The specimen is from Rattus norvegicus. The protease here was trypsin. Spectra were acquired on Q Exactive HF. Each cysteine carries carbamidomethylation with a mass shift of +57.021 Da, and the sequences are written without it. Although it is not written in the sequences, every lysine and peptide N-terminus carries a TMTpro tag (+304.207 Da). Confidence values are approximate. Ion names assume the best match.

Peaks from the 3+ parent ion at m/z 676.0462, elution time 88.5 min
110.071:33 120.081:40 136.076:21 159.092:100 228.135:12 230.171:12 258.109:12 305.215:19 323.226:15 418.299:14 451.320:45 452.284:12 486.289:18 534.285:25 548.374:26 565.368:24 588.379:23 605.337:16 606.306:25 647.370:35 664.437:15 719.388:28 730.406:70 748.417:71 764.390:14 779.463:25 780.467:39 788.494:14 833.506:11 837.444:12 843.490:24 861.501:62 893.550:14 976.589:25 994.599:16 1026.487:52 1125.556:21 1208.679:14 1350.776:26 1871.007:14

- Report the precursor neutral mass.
  The neutral mass is 2025.117 Da, from (m/z − 1.00728) × 3.

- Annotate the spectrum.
  451.320,y1
588.379,y2
788.494,y4
764.390,b4
1026.487,b6
1125.556,b7
110.071,imm H
120.081,imm F
159.092,imm W
305.215,intact tag

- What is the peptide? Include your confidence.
  WADSFDVLLSHK, near certain, 99%

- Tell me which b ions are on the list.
  b4, b6 and b7.

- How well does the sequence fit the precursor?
  We calculate m/z 676.0466, so the error is -0.6 ppm.